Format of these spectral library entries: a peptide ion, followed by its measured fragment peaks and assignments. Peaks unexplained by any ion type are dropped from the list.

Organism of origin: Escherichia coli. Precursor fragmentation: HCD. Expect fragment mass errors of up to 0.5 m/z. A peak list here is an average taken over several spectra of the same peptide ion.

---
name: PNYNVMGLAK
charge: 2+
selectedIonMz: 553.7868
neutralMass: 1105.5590
mz: [1009.59, 732.47, 388.34, 618.45, 218.17, 375.21, 992.53, 489.23, 776.37, 619.41, 993.54, 777.33, 502.30]
rel_int: [100, 54, 53, 39, 36, 23, 21, 17, 12, 10, 5, 5, 4]
ann: ["y9", "y7", "y4", "y6", "y2", "b3", "y9-NH3", "b4", "b7", "y6+i", "y9-NH3+i", "b7+i", "y5-NH3"]
Estimated confidence: confident, 99%

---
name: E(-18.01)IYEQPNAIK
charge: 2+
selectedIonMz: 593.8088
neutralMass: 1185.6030
mz: [542.38, 653.38, 670.42, 799.52, 652.41, 543.30, 388.19, 781.49, 331.31, 910.48, 654.27, 962.45, 260.25, 782.32, 445.39, 800.44, 524.39, 360.15, 517.31, 671.50, 499.20]
rel_int: [100, 36, 21, 21, 21, 20, 12, 12, 10, 9, 9, 8, 8, 7, 7, 7, 7, 7, 5, 4, 4]
ann: ["y5", "y6-NH3", "y6", "y7", "y6-H2O", "y5+i", "b3", "y7-H2O", "y3", "b8-NH3", "y6-NH3+i", "y8", "y2", "y7-H2O+i", "y4", "y7+i", "y5-H2O", "a3", "b4", "y6+i", "b4-H2O"]
Estimated confidence: confident, 99%

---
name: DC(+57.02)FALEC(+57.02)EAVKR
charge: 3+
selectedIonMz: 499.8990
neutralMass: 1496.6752
mz: [891.49, 612.12, 502.87, 538.43, 762.43, 437.34, 276.02, 602.38, 446.26, 248.09, 473.36, 1004.50, 892.47, 381.66, 603.42, 303.25, 692.04, 1075.61, 585.35]
rel_int: [100, 88, 86, 84, 83, 74, 54, 48, 37, 36, 35, 33, 24, 18, 14, 14, 14, 12, 12]
ann: ["y7", "y10^2", "y8^2", "y9^2", "y6", "y7-H2O^2", "b2", "y5", "y7^2", "a2", "y4", "y8", "y7+i", "y6^2", "y5+i", "y2", "y11^2", "y9", "y5-NH3"]
Estimated confidence: confident, 99%